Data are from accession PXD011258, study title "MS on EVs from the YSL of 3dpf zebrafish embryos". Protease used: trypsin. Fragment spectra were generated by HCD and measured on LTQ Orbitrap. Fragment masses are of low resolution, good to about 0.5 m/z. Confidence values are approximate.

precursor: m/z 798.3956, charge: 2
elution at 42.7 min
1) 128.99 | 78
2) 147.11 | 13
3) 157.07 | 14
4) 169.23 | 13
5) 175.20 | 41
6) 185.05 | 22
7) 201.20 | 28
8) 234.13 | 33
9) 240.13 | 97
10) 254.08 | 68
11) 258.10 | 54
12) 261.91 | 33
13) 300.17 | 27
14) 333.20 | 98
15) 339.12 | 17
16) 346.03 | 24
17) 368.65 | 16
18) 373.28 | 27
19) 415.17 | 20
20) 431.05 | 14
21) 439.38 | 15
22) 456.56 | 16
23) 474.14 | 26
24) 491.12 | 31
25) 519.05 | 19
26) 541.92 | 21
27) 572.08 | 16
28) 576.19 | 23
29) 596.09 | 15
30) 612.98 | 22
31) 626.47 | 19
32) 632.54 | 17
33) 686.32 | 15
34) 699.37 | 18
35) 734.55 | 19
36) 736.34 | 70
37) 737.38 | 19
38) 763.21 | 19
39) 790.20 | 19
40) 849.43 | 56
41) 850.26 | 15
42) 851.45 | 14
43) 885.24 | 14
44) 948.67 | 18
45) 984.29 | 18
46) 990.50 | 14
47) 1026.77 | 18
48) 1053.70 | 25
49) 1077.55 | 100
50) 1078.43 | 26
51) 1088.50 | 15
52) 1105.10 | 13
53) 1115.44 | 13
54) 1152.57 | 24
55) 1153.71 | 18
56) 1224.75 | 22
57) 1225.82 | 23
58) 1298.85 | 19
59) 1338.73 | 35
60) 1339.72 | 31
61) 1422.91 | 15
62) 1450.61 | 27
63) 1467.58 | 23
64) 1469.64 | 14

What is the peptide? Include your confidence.
1. KENFEVLC[+57.0215]KDGTR (confident)

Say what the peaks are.
m/z 1077.55: y(9)
m/z 333.20: y(3)
m/z 240.13: b(2)-H2O
m/z 736.34: y(6)
m/z 849.43: y(7)
m/z 258.10: b(2)
m/z 175.20: y(1)
m/z 1338.73: y(11)
m/z 1339.72: y(11) M+1
m/z 1078.43: y(9) M+1
m/z 1467.58: y(12)
m/z 576.19: y(5)
m/z 612.98: y(10) 2+
m/z 1224.75: y(10)
m/z 734.55: y(12) 2+
m/z 737.38: y(6) M+1
m/z 632.54: b(10) 2+
m/z 368.65: y(6) 2+
m/z 850.26: y(7) M+1
m/z 157.07: y(1)-H2O